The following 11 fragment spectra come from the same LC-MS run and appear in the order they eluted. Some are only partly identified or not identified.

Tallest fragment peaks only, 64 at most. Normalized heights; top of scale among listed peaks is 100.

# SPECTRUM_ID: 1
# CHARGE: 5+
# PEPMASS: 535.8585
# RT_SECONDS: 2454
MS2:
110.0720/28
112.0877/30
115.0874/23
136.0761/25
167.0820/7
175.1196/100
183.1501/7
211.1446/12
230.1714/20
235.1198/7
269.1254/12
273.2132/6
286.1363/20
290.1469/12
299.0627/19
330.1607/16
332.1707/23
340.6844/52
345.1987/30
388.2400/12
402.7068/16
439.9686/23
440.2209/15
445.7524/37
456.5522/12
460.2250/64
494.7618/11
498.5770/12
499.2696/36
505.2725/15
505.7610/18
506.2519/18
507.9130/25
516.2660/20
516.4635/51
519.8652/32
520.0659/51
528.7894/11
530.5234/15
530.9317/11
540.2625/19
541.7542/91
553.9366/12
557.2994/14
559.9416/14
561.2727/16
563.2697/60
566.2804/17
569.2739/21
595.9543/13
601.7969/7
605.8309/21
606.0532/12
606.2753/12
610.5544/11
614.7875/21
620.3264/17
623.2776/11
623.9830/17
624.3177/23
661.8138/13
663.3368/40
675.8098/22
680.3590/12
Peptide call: (tmt)-DDTSRYDERPGPS(ph)PLPHRDR
Probability correct: 0.99
Other possibilities: none in contention
PTMs: a TMT 6/10/11-plex tag on the N-terminus and phosphorylation on S13; Elemental formula: C106[13C]4H173N35[15N]O40P; Protein match: U1 small nuclear ribonucleoprotein 70 kDa (Snrnp70, Q62376); Protein's organism: Mus musculus
Marked peaks:
y1	175.1196
y2	290.1469
y5	680.3590
y5 2+	340.6844
y7 2+	445.7524
b1	345.1987
b2	460.2250
b3	561.2727
b5 2+	402.7068
b7 2+	541.7542
b8 2+	606.2753
b9 3+	456.5522
b11 3+	507.9130
b12 3+	540.2625
y4-NH3	566.2804
y5-NH3	663.3368
y5-NH3 2+	332.1707
y9-H3PO4 2+	528.7894
y10-H3PO4 2+	557.2994
y11-H3PO4 2+	605.8309
b9-NH3 2+	675.8098
p-H3PO4 5+	516.2660
internal-PL-CO	183.1501
internal-PL	211.1446
internal-PH	235.1198
internal-PHRD	506.2519
Imm-H	110.0720
Imm-R-NH3	112.0877
Imm-Y	136.0761
tag ion	230.1714
p-H3PO4 5+ isotope	516.4635

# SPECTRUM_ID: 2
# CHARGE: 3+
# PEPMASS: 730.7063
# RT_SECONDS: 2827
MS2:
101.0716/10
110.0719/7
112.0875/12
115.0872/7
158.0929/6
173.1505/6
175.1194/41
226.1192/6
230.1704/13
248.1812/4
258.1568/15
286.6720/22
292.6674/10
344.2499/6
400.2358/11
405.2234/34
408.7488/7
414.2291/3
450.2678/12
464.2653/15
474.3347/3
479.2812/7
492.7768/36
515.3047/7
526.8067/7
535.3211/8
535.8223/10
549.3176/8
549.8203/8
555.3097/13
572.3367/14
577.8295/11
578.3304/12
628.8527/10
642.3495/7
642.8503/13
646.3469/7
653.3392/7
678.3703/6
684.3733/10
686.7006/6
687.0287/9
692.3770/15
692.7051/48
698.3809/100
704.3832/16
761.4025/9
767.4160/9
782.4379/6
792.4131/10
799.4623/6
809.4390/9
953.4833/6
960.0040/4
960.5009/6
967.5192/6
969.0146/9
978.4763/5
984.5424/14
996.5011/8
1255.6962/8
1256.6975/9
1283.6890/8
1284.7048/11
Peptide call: (tmt)-RADLNQGIGEPQS(ph)PSRR
Probability correct: 0.98
Other possibilities: none in contention
PTMs: a TMT 6/10/11-plex tag on the N-terminus and phosphorylation on S13; Elemental formula: C84[13C]4H150N30[15N]O32P; Protein match: EF-hand domain-containing protein D2 (Efhd2, Q9D8Y0); Protein's organism: Mus musculus
Marked peaks:
y1	175.1194
y4	515.3047
y4 2+	258.1568
b3	572.3367
b3 2+	286.6720
b5	799.4623
b5 2+	400.2358
b6 2+	464.2653
b7	984.5424
b7 2+	492.7768
b8 2+	549.3176
b9 2+	577.8295
b10	1283.6890
b10 2+	642.3495
y1-NH3	158.0929
y5-H3PO4 2+	292.6674
y7-H3PO4	809.4390
y7-H3PO4 2+	405.2234
b3-NH3	555.3097
b5-NH3	782.4379
b7-NH3	967.5192
a10	1255.6962
Imm-Q	101.0716
Imm-R-NH3	112.0875
tag ion	230.1704
b8 2+ isotope	549.8203
b9 2+ isotope	578.3304
a10 isotope	1256.6975

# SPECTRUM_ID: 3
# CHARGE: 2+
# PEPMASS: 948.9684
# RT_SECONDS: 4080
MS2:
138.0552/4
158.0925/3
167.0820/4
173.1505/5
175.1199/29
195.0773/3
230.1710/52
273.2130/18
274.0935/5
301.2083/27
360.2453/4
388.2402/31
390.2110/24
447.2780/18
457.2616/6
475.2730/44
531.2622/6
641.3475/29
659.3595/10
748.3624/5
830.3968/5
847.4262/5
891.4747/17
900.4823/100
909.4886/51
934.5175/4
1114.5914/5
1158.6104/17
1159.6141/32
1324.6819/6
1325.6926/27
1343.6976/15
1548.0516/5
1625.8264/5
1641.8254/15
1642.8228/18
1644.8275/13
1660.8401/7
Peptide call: (tmt)-ASSPS(ph)PLTVGTAESQR
Probability correct: 0.90
Other possibilities: (tmt)-ASSPSPLT(ph)VGTAESQR (0.10)
Localization is not certain.
PTMs: a TMT 6/10/11-plex tag on the N-terminus and phosphorylation on S5; Elemental formula: C73[13C]4H131N21[15N]O31P; Protein match: mRNA-decapping enzyme 1A (Dcp1a, Q91YD3); Protein's organism: Mus musculus
Marked peaks under the best match:
y1	175.1199
y3	390.2110
y7	748.3624
y8	847.4262
y11	1158.6104
b1	301.2083
b2	388.2402
b3	475.2730
y1-NH3	158.0925
y8-NH3	830.3968
y13-H3PO4	1324.6819
b3-H2O	457.2616
b5-H3PO4	641.3475
a1	273.2130
a2	360.2453
a3	447.2780
tag ion	230.1710

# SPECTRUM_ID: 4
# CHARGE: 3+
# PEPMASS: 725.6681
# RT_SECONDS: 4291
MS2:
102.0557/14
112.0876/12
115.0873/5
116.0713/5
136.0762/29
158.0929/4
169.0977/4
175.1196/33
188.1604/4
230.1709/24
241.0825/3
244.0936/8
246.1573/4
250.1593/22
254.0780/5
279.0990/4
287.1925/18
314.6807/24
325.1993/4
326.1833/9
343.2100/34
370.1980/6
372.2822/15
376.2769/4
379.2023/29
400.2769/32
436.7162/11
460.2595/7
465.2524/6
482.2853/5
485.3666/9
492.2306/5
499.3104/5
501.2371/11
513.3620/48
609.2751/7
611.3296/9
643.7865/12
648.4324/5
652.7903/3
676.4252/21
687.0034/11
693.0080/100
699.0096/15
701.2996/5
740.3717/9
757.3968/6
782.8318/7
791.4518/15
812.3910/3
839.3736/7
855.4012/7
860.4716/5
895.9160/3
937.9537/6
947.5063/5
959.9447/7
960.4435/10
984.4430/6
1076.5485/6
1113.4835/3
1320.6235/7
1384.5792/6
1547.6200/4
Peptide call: (tmt)-GLLYDS(ph)SEEDEERPAR
Probability correct: 0.98
Other possibilities: none in contention
PTMs: a TMT 6/10/11-plex tag on the N-terminus and phosphorylation on S6; Elemental formula: C85[13C]4H141N23[15N]O37P; Protein match: DNA replication licensing factor MCM2 (Mcm2, P97310); Protein's organism: Mus musculus
Marked peaks:
y1	175.1196
y2	246.1573
y3	343.2100
y4	499.3104
y4 2+	250.1593
y5 2+	314.6807
y6	757.3968
y6 2+	379.2023
y7 2+	436.7162
y8 2+	501.2371
y10 2+	609.2751
b1	287.1925
b2	400.2769
b3	513.3620
b4	676.4252
b5	791.4518
y1-NH3	158.0929
y3-H2O	325.1993
y3-NH3	326.1833
y4-NH3	482.2853
y5-NH3	611.3296
y6-NH3	740.3717
y6-H2O 2+	370.1980
y7-NH3	855.4012
y8-NH3	984.4430
y8-H2O 2+	492.2306
y9-NH3	1113.4835
y11-H3PO4 2+	643.7865
y12-H3PO4 2+	701.2996
y13-H3PO4 2+	782.8318
y14-H3PO4 2+	839.3736
y15-H3PO4 2+	895.9160
b6-H3PO4	860.4716
b7-H3PO4	947.5063
b8-H3PO4	1076.5485
b10-H3PO4	1320.6235
a2	372.2822
a3	485.3666
a4	648.4324
p-H3PO4 3+	693.0080
internal-PA	169.0977
internal-YD	279.0990
Imm-E	102.0557
Imm-R-NH3	112.0876
Imm-Y	136.0762
tag ion	230.1709

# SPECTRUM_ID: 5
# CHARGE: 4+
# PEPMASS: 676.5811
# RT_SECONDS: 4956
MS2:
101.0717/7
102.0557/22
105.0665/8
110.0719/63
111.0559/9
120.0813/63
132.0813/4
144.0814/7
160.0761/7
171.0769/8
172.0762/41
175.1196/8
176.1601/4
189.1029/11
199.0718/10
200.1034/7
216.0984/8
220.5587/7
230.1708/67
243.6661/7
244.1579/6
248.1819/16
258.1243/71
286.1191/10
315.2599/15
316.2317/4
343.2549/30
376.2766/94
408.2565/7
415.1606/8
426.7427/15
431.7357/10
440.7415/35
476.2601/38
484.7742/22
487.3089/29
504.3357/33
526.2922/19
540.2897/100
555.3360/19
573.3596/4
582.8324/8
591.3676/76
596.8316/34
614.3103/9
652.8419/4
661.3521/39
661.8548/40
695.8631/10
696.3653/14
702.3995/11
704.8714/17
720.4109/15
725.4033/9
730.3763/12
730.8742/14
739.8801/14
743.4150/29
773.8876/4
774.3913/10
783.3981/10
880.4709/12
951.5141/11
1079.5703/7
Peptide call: (tmt)-IPDSTHAQLESSSS(ph)SFESQK(tmt)
Probability correct: 0.25
Other possibilities: (tmt)-IPDSTHAQLESSS(ph)SSFESQK(tmt) (0.20); (tmt)-IPDSTHAQLESSSSS(ph)FESQK(tmt) (0.20); (tmt)-IPDSTHAQLESS(ph)SSSFESQK(tmt) (0.15)
Localization is not certain.
Protein match: Regulating synaptic membrane exocytosis protein 2 (Rims2, Q9EQZ7); Protein's organism: Mus musculus
Marked peaks under the best match:
y1	376.2766
y2	504.3357
y3	591.3676
y4	720.4109
b1	343.2549
b3	555.3360
b5	743.4150
b6	880.4709
b6 2+	440.7415
b7	951.5141
b7 2+	476.2601
b8	1079.5703
b8 2+	540.2897
b9 2+	596.8316
b10 2+	661.3521
b11 2+	704.8714
y2-NH3	487.3089
y2-NH3 2+	244.1579
y3-H2O	573.3596
y4-H2O	702.3995
b5-H2O	725.4033
b6-H2O 2+	431.7357
b10-NH3 2+	652.8419
b11-H2O 2+	695.8631
a1	315.2599
internal-AQ	200.1034
internal-SQ	216.0984
Imm-Q	101.0717
Imm-E	102.0557
Imm-H	110.0719
Imm-F	120.0813
tag ion	230.1708
b10 2+ isotope	661.8548
b11-H2O 2+ isotope	696.3653

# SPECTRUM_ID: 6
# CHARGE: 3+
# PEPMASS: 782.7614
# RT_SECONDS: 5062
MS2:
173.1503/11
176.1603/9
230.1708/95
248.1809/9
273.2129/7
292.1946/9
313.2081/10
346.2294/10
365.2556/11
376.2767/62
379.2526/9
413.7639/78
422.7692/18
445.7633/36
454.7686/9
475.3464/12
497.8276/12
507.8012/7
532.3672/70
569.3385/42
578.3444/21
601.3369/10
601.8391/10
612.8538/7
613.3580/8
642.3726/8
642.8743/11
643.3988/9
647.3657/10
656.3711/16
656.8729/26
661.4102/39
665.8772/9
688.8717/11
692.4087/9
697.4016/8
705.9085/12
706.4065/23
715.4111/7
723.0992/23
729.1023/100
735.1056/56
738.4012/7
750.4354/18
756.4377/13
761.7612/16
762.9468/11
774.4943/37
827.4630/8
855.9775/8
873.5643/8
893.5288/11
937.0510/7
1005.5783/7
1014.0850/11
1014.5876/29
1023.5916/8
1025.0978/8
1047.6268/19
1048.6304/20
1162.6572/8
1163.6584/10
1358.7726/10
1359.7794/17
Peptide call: (tmt)-M(ox)SK(tmt)S(ph)PVDSSVLEGVK(tmt)
Probability correct: 0.90
Other possibilities: (tmt)-M(ox)S(ph)K(tmt)SPVDSSVLEGVK(tmt) (0.10)
Localization is not certain.
PTMs: a TMT 6/10/11-plex tag on the N-terminus, oxidation on M1, a TMT 6/10/11-plex tag on K3, phosphorylation on S4 and a TMT 6/10/11-plex tag on K15; Elemental formula: C90[13C]12H176N20[15N]3O34PS; Protein match: PEX5-related protein (Pex5l, Q8C437); Protein's organism: Mus musculus
Marked peaks under the best match:
y1	376.2767
y2	475.3464
y3	532.3672
y4	661.4102
y5	774.4943
y6	873.5643
y8	1047.6268
y9	1162.6572
y11	1358.7726
y4-H2O	643.3988
b4-H3PO4 2+	445.7633
b7-H3PO4 2+	601.3369
tag ion	230.1708
b7-H3PO4 2+ isotope	601.8391
y8 isotope	1048.6304
y9 isotope	1163.6584

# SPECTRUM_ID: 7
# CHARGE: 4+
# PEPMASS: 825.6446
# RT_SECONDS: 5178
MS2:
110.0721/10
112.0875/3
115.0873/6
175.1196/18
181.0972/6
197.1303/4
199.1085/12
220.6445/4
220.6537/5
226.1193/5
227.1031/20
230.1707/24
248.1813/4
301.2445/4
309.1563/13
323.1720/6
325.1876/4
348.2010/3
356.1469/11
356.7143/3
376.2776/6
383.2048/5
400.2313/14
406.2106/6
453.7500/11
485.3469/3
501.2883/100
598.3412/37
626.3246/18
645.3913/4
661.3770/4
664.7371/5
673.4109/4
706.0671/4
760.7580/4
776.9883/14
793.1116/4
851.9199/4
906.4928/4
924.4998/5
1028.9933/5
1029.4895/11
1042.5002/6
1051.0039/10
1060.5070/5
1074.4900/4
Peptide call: (tmt)-VGDPPQTLPEEPM(ox)EVQGAERTS(ph)PEPQR
Probability correct: 0.50
Other possibilities: (tmt)-VGDPPQTLPEEPM(ox)EVQGAERT(ph)SPEPQR (0.05)
Localization is not certain.
Marked peaks under the best match:
y1	175.1196
y3	400.2313
y5	626.3246
b3	501.2883
b4	598.3412
b7	924.4998
y3-NH3	383.2048
b7-H2O	906.4928
a1	301.2445
internal-PE-CO	199.1085
internal-PQ	226.1193
internal-PE	227.1031
internal-PPQ	323.1720
internal-PEE	356.1469
Imm-R-NH3	112.0875
tag ion	230.1707

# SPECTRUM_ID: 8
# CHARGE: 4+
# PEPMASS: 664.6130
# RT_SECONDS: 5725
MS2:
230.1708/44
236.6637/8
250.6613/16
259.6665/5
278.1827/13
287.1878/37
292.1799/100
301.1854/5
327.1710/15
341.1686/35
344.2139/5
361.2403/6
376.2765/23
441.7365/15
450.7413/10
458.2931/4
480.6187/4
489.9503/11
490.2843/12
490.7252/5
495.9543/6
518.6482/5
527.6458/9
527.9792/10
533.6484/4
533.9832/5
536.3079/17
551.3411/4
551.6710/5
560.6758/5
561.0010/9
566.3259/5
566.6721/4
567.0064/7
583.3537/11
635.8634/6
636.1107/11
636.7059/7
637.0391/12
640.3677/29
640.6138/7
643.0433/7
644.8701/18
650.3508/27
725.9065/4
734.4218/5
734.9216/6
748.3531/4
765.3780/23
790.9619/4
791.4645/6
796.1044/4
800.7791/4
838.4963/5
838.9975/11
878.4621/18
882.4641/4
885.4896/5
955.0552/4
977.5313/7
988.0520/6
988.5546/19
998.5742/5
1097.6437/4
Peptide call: (tmt)-NRT(ph)PSDVK(tmt)ELVLDNC(cam)K(tmt)
Probability correct: 0.99
Other possibilities: none in contention
PTMs: a TMT 6/10/11-plex tag on the N-terminus, phosphorylation on T3, a TMT 6/10/11-plex tag on K8, carbamidomethylation on C15 and a TMT 6/10/11-plex tag on K16; Elemental formula: C102[13C]12H195N27[15N]3O37PS; Protein match: Acidic leucine-rich nuclear phosphoprotein 32 family member A (Anp32a, O35381); Protein's organism: Mus musculus
Marked peaks:
y1	376.2765
y2	536.3079
y3	650.3508
y4	765.3780
y5	878.4621
y6	977.5313
y10 2+	838.4963
y13 2+	988.0520
b1	344.2139
b2 2+	250.6613
b3 2+	341.1686
b6 2+	490.7252
y4-NH3	748.3531
b3-H3PO4	583.3537
b3-H3PO4 2+	292.1799
b6-H3PO4	882.4641
b6-H3PO4 2+	441.7365
b9-H3PO4 2+	734.4218
b10-H3PO4 2+	790.9619
internal-PSDVK(tmt)E	885.4896
tag ion	230.1708
b9-H3PO4 2+ isotope	734.9216
b10-H3PO4 2+ isotope	791.4645

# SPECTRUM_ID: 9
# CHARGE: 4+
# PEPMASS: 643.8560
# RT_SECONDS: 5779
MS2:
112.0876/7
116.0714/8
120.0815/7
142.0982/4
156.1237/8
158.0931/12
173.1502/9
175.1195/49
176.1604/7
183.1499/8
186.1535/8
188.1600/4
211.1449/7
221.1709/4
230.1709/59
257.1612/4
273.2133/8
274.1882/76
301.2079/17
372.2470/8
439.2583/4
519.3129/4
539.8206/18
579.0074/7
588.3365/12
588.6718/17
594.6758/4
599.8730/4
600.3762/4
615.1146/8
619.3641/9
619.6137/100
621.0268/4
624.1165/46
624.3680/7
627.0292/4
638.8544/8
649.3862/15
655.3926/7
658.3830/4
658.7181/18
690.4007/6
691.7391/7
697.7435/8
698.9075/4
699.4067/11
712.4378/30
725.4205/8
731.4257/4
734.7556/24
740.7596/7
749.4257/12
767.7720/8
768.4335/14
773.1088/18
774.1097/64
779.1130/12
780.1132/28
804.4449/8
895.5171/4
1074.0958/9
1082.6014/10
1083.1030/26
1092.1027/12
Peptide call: (tmt)-AAFSK(tmt)DES(ph)K(tmt)EPIVEVR
Probability correct: 0.98
Other possibilities: none in contention
PTMs: a TMT 6/10/11-plex tag on the N-terminus, a TMT 6/10/11-plex tag on K5, phosphorylation on S8 and a TMT 6/10/11-plex tag on K9; Elemental formula: C103[13C]12H190N24[15N]3O36P; Protein match: Neural cell adhesion molecule 1 (Ncam1, P13595); Protein's organism: Mus musculus
Marked peaks:
y1	175.1195
y2	274.1882
y6	712.4378
y8 2+	599.8730
b1	301.2079
b2	372.2470
b3	519.3129
b6 2+	539.8206
y1-NH3	158.0931
y2-NH3	257.1612
y10-H3PO4 2+	698.9075
b4-H2O	588.3365
b8-H3PO4 2+	638.8544
a1	273.2133
p-H3PO4 4+	619.3641
internal-EPIV	439.2583
Imm-R-NH3	112.0876
Imm-F	120.0815
tag ion	230.1709
y8 2+ isotope	600.3762

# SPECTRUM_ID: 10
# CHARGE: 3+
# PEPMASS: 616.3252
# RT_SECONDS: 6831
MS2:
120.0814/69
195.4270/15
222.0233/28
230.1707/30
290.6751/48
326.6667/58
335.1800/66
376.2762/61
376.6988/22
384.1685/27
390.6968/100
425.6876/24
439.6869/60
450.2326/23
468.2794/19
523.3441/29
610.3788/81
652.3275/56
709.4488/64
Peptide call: (tmt)-THS(ph)DQFLVSFK(tmt)
Probability correct: 0.95
Other possibilities: (tmt)-T(ph)HSDQFLVSFK(tmt) (0.05)
Localization is not certain.
PTMs: a TMT 6/10/11-plex tag on the N-terminus, phosphorylation on S3 and a TMT 6/10/11-plex tag on K11; Elemental formula: C76[13C]8H130N17[15N]2O25P; Protein match: ATP synthase F(1) complex subunit gamma, mitochondrial (Atp5f1c, Q91VR2); Protein's organism: Mus musculus
Marked peaks under the best match:
y1	376.2762
y2	523.3441
y3	610.3788
y4	709.4488
b2	468.2794
b5 2+	439.6869
b4-H3PO4	652.3275
b4-H3PO4 2+	326.6667
b5-H3PO4 2+	390.6968
Imm-F	120.0814
tag ion	230.1707

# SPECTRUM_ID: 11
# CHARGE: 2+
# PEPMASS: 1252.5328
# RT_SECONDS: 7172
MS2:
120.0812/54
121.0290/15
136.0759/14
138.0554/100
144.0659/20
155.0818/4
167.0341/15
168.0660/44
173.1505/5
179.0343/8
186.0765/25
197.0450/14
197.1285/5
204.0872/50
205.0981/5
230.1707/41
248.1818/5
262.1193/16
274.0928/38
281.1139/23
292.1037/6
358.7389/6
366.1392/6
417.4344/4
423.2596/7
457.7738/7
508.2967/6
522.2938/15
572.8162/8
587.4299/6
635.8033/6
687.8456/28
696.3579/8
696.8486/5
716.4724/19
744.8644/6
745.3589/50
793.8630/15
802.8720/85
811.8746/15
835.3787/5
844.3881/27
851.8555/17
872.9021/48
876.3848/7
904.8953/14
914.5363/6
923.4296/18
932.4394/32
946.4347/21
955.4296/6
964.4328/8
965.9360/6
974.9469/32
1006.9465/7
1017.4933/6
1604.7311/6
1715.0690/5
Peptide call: (tmt)-K(tmt)EES(ph)EESDDDM(ox)GFGLFD
Probability correct: 0.99
Other possibilities: none in contention
PTMs: a TMT 6/10/11-plex tag on the N-terminus, a TMT 6/10/11-plex tag on K1, phosphorylation on S4 and oxidation on M11; Elemental formula: C97[13C]8H157N20[15N]2O44PS
Marked peaks:
y2	281.1139
b1	587.4299
b2	716.4724
b10 2+	851.8555
b4-H3PO4	914.5363
b8-H3PO4 2+	687.8456
b9-H3PO4 2+	745.3589
b10-H3PO4	1604.7311
b10-H3PO4 2+	802.8720
b11-H3PO4 2+	876.3848
b12-H3PO4 2+	904.8953
b14-H3PO4 2+	1006.9465
internal-GFG	262.1193
Imm-F	120.0812
tag ion	230.1707

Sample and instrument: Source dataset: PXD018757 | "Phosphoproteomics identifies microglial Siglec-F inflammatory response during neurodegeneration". This one is from Mus musculus. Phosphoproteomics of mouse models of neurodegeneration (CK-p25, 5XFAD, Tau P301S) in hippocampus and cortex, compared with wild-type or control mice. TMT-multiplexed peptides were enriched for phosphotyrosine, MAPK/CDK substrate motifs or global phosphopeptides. Recorded for this sample: method: TMT labelled, phosphopeptide enrichment, LC-MS/MS. The protease here was trypsin. Fragment ions were generated by HCD.